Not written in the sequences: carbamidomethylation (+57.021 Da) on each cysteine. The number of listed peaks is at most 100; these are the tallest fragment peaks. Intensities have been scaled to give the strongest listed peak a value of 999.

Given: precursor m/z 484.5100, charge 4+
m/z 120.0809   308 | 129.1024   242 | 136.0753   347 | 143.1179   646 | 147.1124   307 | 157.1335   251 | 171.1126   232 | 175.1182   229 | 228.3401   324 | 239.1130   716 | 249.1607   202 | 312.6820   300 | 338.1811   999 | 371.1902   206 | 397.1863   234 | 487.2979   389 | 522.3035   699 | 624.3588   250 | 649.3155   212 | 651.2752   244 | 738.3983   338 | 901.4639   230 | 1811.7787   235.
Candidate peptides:
* THVLAVNGEIYNHQALR 99%
PTMs: none; Chemical formula: C85H135N27O25; Calculated monoisotopic mass: 1934.0122 Da; Explained intensity: 69%; Taxon: Escherichia coli; Precursor neutral mass: 1934.011 Da
Peaks accounted for:
immonium Y 136.0753
int(AV-CO) 143.1179
int(AV) 171.1126
y1 175.1182
b2 239.1130
y5²⁺ 312.6820
b3 338.1811
y4 487.2979
b5 522.3035
y5 624.3588
y11-NH3²⁺ 649.3155
y6 738.3983
y7 901.4639

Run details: The sample is from Escherichia coli. Sample conditions: strain: JW0336 (Keio collection, lacI deletion); material: affinity-purified Pdu microcompartments; treatment: L-arabinose induction; dose: 0.4% L-arabinose; time: 1 h induction; medium: M9 minimal medium with 0.2% glucose; extract: SDS-PAGE gel band tryptic digest; method: nanoLC C18, solariX XR FT-ICR, HCD MS/MS. Digestion was done with trypsin. Fragmentation mode: HCD.